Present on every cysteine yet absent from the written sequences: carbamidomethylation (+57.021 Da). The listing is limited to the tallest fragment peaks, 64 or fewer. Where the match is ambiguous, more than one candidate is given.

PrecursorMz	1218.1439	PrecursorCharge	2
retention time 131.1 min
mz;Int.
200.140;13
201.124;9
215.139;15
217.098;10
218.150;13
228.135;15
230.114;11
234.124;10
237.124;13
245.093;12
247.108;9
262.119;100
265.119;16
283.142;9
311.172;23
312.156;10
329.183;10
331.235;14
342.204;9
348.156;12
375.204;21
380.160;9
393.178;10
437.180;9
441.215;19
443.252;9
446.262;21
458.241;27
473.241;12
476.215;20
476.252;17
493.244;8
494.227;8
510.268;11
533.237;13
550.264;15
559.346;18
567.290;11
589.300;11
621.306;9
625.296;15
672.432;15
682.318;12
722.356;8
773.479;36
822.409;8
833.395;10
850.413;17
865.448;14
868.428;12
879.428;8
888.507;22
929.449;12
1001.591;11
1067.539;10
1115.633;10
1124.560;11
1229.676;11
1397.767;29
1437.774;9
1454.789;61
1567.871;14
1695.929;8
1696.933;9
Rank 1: FNITYTGAIGPANNLDTLLDLAK
How sure: very high, 99%
Calculated mass: 2434.2744 Da
Precursor mass error: -0.5 ppm
Backbone bonds with an ion: 17 of 22
Protein match: Glycosyltransferase, group 1 family protein (HMPREF0397_1952, D5RFG7)
Protein's organism: Fusobacterium nucleatum
Precursor neutral mass: 2434.273 Da
Order taken from the database: F1-N2, Y5-T6, G7-A8, P11-A12, A22-K23
Peaks accounted for: {"218.150": "y2+", "331.235": "y3+", "446.262": "y4+", "559.346": "y5+", "672.432": "y6+", "773.479": "y7+", "888.507": "y8+", "1001.591": "y9+", "1115.633": "y10+", "1229.676": "y11+", "1397.767": "y13+", "1454.789": "y14+", "1567.871": "y15+", "1695.929": "y17+", "262.119": "b2+", "375.204": "b3+", "476.252": "b4+", "868.428": "b8+", "200.140": "y2-H2O+", "201.124": "y2-NH3+", "1437.774": "y14-NH3+", "245.093": "b2-NH3+", "458.241": "b4-H2O+", "621.306": "b5-H2O+", "722.356": "b6-H2O+", "850.413": "b8-H2O+", "234.124": "a2+", "215.139": "internal IT", "228.135": "internal NI", "230.114": "internal TGA", "237.124": "internal TY-CO", "247.108": "internal TY-H2O", "265.119": "internal TY", "283.142": "internal PAN", "311.172": "internal NIT-H2O", "329.183": "internal NIT", "342.204": "internal LLD", "393.178": "internal YTGA", "443.252": "internal LDTL", "510.268": "internal PANNL", "625.296": "internal PANNLD", "1696.933": "y17+ M+1"}

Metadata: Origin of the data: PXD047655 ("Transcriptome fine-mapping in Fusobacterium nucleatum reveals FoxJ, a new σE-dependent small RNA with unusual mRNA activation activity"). Sample source (organism): Fusobacterium nucleatum subsp. nucleatum ATCC 23726. Experimental condition: strain: ATCC 23726; material: cells; genome: NZ_CP028109.1. Digested with trypsin. For these measurements the instrument was Orbitrap Fusion and fragmentation was done by HCD.